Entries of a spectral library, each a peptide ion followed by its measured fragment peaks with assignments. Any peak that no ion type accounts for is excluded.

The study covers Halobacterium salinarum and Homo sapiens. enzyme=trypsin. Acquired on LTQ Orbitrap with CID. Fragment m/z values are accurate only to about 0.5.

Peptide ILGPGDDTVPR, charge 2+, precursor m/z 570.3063
199.1 : 4 = a2;
255.0 : 6 = y2-NH3;
272.1 : 16 = y2;
284.0 : 4 = b3;
371.2 : 3 = y3;
428.7 : 21 = y8^2;
438.2 : 2 = b5;
448.4 : 8 = y9-H2O^2;
457.2 : 100 = y9^2;
472.3 : 6 = y4;
513.7 : 13 = y10^2;
553.3 : 10 = b6;
554.4 : 3 = b6 iso1;
561.1 : 15 = precursor-H2O^2;
587.2 : 5 = y5;
668.2 : 2 = b7;
702.2 : 4 = y6;
703.3 : 2 = y6 iso1;
759.2 : 3 = y7;
856.4 : 14 = y8;
857.3 : 6 = y8 iso1;
868.3 : 7 = b9;
869.4 : 4 = b9 iso1;
913.3 : 58 = y9;
914.4 : 22 = y9 iso1
Chance of being right: 99%

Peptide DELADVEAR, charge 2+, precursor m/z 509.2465
175.0 : 3 = y1;
216.9 : 12 = a2;
245.0 : 45 = b2;
358.2 : 22 = b3;
375.1 : 19 = y3;
387.1 : 8 = y7^2;
429.1 : 34 = b4;
474.3 : 19 = y4;
500.2 : 25 = precursor-H2O^2;
544.0 : 13 = b5;
589.3 : 72 = y5;
625.1 : 9 = b6-H2O;
660.3 : 100 = y6;
661.2 : 3 = y6 iso1;
773.3 : 92 = y7;
843.1 : 9 = b8
Chance of being right: 99%

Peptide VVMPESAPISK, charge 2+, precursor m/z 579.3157
199.0 : 10 = b2;
234.1 : 1 = y2;
414.7 : 31 = y8^2;
444.2 : 4 = y4;
480.2 : 82 = y9^2;
515.2 : 4 = y5;
570.2 : 8 = precursor-H2O^2;
602.2 : 2 = y6;
828.3 : 100 = y8;
829.5 : 1 = y8 iso1;
959.3 : 25 = y9
Chance of being right: 99%

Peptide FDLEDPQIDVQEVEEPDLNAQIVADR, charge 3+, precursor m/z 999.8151
573.3 : 12 = y5;
606.3 : 73 = y11^2;
670.9 : 26 = y12^2;
715.4 : 45 = b12^2;
735.2 : 28 = y13^2;
772.5 : 15 = y7;
784.7 : 20 = y14^2;
829.2 : 32 = b14^2;
849.3 : 11 = y15^2;
869.2 : 12 = y8-NH3;
893.7 : 14 = b15^2;
913.4 : 14 = y16^2;
958.3 : 100 = b8;
1020.5 : 44 = y18^2;
1097.4 : 10 = y10-NH3;
1148.8 : 15 = b20^2;
1172.4 : 16 = b10;
1189.6 : 43 = y21^2;
1211.4 : 52 = y11;
1212.8 : 22 = b21^2;
1247.2 : 15 = y22^2;
1269.5 : 41 = b22^2;
1282.5 : 11 = b11-H2O;
1300.3 : 13 = b11;
1318.9 : 21 = b23^2;
1340.6 : 17 = y12;
1354.4 : 16 = b24^2;
1429.3 : 24 = b12;
1528.7 : 16 = b13;
1657.5 : 42 = b14;
1786.4 : 52 = b15
Chance of being right: 99%